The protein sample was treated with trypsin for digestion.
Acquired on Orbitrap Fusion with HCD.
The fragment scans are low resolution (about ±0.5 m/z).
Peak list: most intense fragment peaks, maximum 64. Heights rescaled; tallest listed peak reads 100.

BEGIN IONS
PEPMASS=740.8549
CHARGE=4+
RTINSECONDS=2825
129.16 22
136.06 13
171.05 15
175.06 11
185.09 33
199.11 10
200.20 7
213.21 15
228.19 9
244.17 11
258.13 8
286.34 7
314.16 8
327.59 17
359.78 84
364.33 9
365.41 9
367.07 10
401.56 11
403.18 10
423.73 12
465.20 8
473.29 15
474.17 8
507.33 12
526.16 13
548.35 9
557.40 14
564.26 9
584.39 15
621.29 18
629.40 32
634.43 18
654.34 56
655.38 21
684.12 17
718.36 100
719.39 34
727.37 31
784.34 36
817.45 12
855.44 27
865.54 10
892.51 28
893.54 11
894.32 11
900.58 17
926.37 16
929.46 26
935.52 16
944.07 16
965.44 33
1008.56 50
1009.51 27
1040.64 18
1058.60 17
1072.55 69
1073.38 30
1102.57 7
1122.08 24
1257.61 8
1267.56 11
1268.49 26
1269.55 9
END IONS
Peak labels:
175.06 → y1 +R
564.26 → y4 +M(ox)IE
621.29 → y5 +G
718.36 → y6 +P
817.45 → y7 +V
473.29 → y8++ +Q
629.40 → y16+++
1268.49 → y21++
213.21 → b3++ +MRH
929.46 → b7
465.20 → b7++
900.58 → b14++
1008.56 → b16++ +SE
1072.55 → b17++ +Q
1122.08 → b18++ +V
286.34 → y2-H2O
1058.60 → b8-H2O
944.07 → b15++ or y23+++
136.06 → imm(Y)
719.39 → y6 iso1
Proposed sequence: MRHYEIVFM(ox)VHPDQSEQVPGM(ox)IER - 60%; alternatively M(ox)RHYEIVFMVHPDQSEQVPGM(ox)IER - 30%
Positional isomers that this scan does not fully resolve.
Observed mass: 2959.390 Da